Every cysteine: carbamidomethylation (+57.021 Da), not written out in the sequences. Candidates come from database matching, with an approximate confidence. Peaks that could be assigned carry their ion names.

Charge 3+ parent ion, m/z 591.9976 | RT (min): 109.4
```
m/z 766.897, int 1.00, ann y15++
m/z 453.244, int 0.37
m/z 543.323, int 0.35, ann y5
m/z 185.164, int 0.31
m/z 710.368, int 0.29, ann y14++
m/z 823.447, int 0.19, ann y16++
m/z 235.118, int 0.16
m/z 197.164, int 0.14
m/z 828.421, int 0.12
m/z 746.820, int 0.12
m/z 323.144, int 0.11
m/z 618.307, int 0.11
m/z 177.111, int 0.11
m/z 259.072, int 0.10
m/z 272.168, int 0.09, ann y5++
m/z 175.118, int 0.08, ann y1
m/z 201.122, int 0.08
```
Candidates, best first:
- KIIGATNPLTAEPGTIR + a sodium ion in place of a proton (+21.982 Da) (site open)	tentative, 40%

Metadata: The sample: organism: Trichodesmium; material: colonies of mixed morphology; setting: open ocean surface, subtropical Atlantic; extract: SDS protein extract, tryptic digest. Peptides were produced with trypsin as the protease. Mass spectrometer used: Q Exactive HF.